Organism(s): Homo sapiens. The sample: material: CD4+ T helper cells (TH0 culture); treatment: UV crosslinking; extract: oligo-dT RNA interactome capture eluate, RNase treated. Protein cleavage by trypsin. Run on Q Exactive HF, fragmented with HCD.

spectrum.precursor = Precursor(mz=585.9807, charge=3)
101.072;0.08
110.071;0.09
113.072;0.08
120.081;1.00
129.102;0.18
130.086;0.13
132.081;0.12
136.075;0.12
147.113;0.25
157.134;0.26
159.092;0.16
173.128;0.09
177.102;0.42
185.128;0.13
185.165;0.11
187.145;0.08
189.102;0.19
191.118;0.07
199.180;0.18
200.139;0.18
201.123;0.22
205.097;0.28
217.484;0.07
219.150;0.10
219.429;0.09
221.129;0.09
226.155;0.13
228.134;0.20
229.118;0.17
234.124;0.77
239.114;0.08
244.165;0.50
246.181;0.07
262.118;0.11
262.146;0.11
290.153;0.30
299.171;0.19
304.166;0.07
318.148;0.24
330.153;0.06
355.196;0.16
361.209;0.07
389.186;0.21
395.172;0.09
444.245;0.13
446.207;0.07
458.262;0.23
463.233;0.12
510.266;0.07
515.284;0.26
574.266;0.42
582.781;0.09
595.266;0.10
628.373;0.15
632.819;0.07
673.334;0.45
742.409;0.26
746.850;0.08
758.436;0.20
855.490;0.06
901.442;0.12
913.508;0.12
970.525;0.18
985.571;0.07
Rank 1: (cam)-M(ox)IAGQVLDINLAAEPK
Posterior probability: 75%
Neutral mass: 1754.920 Da
Fragment annotation:
  101.072 Q immonium
  129.102 y(1)-H2O
  130.086 y(1)-NH3
  147.113 y(1)
  226.155 y(2)-H2O
  244.165 y(2)
  290.153 a(2)
  299.171 internal-NLA
  318.148 b(2)
  355.196 y(3)-H2O
  389.186 b(3)
  444.245 y(4)
  446.207 b(4)
  510.266 b(5)-CH4SO
  515.284 y(5)
  574.266 b(5)
  628.373 y(6)
  673.334 b(6)
  742.409 y(7)
  855.490 y(8)
  901.442 b(8)
  970.525 y(9)